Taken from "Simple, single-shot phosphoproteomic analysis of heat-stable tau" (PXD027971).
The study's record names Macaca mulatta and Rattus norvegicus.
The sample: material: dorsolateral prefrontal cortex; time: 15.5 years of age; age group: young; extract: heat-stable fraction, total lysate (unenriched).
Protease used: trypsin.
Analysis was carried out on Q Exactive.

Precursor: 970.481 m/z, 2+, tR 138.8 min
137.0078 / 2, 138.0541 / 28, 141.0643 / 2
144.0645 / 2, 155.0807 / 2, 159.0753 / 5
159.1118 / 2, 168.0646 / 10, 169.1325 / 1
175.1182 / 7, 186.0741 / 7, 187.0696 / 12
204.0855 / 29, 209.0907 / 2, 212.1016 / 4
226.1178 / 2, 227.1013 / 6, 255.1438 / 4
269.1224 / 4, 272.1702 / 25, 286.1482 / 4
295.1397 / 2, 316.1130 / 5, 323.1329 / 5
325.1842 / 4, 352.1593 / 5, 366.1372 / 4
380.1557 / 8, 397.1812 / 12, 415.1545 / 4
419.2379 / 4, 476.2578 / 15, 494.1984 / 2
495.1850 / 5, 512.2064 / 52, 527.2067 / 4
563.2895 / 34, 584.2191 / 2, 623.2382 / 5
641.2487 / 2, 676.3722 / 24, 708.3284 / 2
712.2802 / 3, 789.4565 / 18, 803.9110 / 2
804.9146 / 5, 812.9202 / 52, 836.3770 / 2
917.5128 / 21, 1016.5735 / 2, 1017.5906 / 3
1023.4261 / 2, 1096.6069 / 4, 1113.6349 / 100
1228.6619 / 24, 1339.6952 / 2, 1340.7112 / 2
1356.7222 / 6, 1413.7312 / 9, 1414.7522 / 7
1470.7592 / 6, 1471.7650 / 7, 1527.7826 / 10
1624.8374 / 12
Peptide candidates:
* GEEPGGGQDPVQLLSGFPR (prob. 99%)
Elemental formula: C84H130N24O29
Calculated monoisotopic mass: 1938.9436 Da
Explained intensity: 77%
Bonds covered: 17 of 18
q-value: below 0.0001
Residues whose order the peaks leave open: G1-E2
Peak labels:
  155.0807 PG internal
  159.0753 a2
  175.1182 y1
  187.0696 b2
  209.0907 EP-H2O internal
  212.1016 PGG internal
  227.1013 EP internal
  255.1438 y2-NH3
  269.1224 PGGG internal
  272.1702 y2
  316.1130 b3
  325.1842 PVQ internal
  397.1812 PGGGQ internal
  419.2379 y3
  476.2578 y4
  512.2064 PGGGQD internal
  527.2067 b6
  563.2895 y5
  676.3722 y6
  712.2802 b8
  789.4565 y7
  803.9110 y16-H2O^2
  812.9202 y16^2
  917.5128 y8
  1016.5735 y9
  1023.4261 b11
  1096.6069 y10-NH3
  1113.6349 y10
  1228.6619 y11
  1339.6952 y12-NH3
  1356.7222 y12
  1413.7312 y13
  1470.7592 y14
  1471.7650 y14 M+1
  1527.7826 y15
  1624.8374 y16